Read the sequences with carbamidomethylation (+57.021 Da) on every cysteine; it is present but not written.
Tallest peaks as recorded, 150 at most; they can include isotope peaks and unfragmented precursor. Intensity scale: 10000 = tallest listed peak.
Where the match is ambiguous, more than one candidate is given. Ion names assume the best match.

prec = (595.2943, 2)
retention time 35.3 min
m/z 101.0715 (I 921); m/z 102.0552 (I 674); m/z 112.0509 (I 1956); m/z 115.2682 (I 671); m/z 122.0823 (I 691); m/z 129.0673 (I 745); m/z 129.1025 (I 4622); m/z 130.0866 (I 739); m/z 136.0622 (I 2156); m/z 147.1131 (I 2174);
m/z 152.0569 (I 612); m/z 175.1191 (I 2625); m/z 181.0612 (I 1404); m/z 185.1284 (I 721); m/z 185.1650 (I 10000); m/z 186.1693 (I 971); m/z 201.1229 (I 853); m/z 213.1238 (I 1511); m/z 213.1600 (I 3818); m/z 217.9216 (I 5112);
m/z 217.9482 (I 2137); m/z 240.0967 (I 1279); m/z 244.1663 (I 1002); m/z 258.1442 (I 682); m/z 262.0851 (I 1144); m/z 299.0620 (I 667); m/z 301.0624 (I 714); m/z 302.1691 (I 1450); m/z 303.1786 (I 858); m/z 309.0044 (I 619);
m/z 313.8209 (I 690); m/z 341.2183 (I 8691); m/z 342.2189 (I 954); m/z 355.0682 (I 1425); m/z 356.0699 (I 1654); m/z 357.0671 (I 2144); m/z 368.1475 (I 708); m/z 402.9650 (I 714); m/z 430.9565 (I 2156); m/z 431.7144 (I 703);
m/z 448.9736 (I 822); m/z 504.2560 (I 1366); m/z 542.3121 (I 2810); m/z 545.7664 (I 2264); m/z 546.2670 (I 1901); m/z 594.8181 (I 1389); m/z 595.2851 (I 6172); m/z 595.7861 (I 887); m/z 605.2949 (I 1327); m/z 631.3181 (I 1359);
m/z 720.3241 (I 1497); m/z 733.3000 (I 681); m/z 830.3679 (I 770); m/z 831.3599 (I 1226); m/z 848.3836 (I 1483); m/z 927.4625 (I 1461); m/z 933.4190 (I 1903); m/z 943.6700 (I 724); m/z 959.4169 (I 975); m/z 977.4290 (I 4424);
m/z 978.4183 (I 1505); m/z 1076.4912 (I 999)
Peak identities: 101.0715 Q immonium; 102.0552 E immonium; 129.1025 y(1)-H2O; 130.0866 y(1)-NH3; 147.1131 y(1); 185.1650 a(2); 186.1693 a(2) isotope; 213.1600 b(2); 244.1663 y(2); 341.2183 y(3); 342.2189 y(3) isotope; 605.2949 y(5); 720.3241 y(6); 830.3679 y(7)-H2O; 831.3599 b(7)-H2O; 848.3836 y(7); 959.4169 y(8)-H2O; 977.4290 y(8); 1076.4912 y(9)
Top hit: IVEQDTM(+31.99)PPK, good
Chemical formula: C50H84N12O19S | Calculated mass: 1188.5696 Da | Mass error: +3.7 ppm | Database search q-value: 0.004 | Precursor neutral mass: 1188.574 Da

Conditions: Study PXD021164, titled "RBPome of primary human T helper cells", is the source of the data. The biological material was derived from Homo sapiens. Recorded for this sample: material: induced regulatory CD4+ T cells; treatment: UV crosslinking; extract: oligo-dT RNA interactome capture eluate, RNase treated. Proteolysis was carried out with trypsin. Run on Q Exactive HF, fragmented with HCD.